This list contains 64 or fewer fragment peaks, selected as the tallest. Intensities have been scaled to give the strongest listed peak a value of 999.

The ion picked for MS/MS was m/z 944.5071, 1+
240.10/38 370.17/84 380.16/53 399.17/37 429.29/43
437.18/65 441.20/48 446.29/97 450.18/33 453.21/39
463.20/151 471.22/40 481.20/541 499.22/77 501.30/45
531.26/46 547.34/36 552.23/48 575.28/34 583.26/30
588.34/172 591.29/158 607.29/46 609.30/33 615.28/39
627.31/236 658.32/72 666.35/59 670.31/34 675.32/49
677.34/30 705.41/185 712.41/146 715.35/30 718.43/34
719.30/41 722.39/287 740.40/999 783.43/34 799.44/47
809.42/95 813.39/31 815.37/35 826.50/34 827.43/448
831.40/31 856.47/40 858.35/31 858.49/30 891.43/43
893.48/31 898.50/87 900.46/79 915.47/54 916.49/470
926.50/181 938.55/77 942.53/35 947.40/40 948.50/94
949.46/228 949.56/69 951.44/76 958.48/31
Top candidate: (pyro)-QQGTTKLSV
Confidence: very high
PTMs: cyclisation to pyroglutamate on the N-terminus; Chemical formula: C40H69N11O15; Precursor error: +2.5 ppm; Explained intensity: 51%; Backbone bonds with an ion: 6 of 8; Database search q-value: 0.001; Protein match: Beta-sarcoglycan (SGCB, Q16585); Neutral mass: 943.500 Da
Fragment matches: 240.10: b2, 380.16: b4-H2O, 446.29: y4, 471.22: a5, 481.20: b5-H2O, 499.22: b5, 547.34: y5, 609.30: b6-H2O, 627.31: b6, 705.41: y7, 722.39: b7-H2O, 740.40: b7, 799.44: a8, 809.42: b8-H2O, 827.43: b8, 926.50: precursor-H2O

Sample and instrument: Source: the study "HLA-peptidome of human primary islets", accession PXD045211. Origin (species): Homo sapiens. Sample details: material: pancreatic islets; clinical group: non-diabetic donor; treatment: none (untreated); extract: HLA class I-bound peptides (W6/32 immunoprecipitation). No protease was added before measurement. The experiment used timsTOF SCP as its mass spectrometer.